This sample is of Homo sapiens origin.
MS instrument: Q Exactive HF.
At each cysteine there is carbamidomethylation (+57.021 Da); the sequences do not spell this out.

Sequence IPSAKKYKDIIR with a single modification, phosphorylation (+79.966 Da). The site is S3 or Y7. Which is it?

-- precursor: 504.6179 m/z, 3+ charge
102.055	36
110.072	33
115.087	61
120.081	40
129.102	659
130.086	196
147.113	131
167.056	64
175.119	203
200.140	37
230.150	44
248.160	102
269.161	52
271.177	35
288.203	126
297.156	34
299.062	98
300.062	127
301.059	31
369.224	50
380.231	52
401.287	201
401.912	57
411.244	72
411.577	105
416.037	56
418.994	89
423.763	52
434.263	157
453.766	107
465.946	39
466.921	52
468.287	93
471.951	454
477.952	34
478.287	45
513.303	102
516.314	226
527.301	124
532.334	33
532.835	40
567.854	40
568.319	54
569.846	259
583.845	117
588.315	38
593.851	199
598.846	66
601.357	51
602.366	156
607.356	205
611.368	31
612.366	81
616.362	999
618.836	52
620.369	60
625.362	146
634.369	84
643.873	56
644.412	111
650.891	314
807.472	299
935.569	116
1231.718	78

The location is S3: IPS(ph)AKKYKDIIR. S3, not Y7, is consistent with y7++ at 468.287, y6 at 807.472 and y7 at 935.569.

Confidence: near certain
Peaks accounted for:
mz,ion
175.12,y1
271.18,y2-NH3
288.20,y2
401.29,y3
466.92,y11+++
468.29,y7++
516.31,y4
532.33,y8++
532.84,y8++ 13C
567.85,y9++
602.37,y10-H3PO4++
644.41,y5
650.89,y11-H3PO4++
807.47,y6
935.57,y7